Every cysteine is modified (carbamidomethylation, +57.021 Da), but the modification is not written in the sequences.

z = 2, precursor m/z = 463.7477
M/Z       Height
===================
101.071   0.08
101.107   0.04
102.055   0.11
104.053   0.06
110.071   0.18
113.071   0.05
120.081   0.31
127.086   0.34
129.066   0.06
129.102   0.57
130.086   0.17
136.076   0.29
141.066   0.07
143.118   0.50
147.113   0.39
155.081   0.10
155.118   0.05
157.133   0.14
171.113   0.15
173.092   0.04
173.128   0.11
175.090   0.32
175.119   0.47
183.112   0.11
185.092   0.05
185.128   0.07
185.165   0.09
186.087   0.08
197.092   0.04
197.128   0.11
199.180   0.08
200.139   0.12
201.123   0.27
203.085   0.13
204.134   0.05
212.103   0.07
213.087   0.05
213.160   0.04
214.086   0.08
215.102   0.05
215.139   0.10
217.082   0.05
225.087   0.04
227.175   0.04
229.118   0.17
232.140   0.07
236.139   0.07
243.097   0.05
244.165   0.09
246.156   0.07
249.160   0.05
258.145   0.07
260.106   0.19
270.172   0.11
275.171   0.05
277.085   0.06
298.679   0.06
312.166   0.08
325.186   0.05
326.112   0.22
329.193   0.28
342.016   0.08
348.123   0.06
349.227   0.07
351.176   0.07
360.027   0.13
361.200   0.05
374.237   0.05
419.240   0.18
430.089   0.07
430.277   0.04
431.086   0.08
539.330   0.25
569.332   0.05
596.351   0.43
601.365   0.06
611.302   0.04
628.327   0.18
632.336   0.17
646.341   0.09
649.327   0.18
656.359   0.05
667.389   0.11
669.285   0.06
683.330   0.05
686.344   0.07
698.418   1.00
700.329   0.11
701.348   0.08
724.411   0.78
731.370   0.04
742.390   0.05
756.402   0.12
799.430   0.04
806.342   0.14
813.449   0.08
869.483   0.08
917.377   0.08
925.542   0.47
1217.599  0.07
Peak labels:
mz,ion
175.119,y1+
232.140,y2+
329.193,y3+
539.330,y5+
270.172,y5++
596.351,y6+
298.679,y6++
667.389,y7+
724.411,y8+
203.085,b2+
260.106,b3+
312.166,y3-NH3+
175.090,a2+
186.087,internal GAG
104.053,Imm-M
Best candidate: AMGAGPIPGR (prob. 99%)
Mods: none
Molecular formula: C39H67N13O11S
Explained intensity: 25%
Precursor neutral mass: 925.481 Da
Order not fixed by the main ion series: A1-M2, P6-I7

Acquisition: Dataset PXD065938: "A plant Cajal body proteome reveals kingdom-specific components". Source organism: Nicotiana benthamiana. The study isolates plant Cajal bodies from Nicotiana benthamiana leaves by fluorescence-activated nuclei and particle sorting of coilin-GFP-labelled particles and profiles them by label-free proteomics against nuclear input and negative-control samples. TurboID proximity labelling with Cajal body proteins as baits, against free TurboID, complements the isolated proteome. The deposited runs are search-engine peak list partitions, each pooling spectra from all samples of one experiment. The protein sample was treated with trypsin for digestion. Processing: isotope clusters collapsed and converted to charge 1; other peaks left as measured.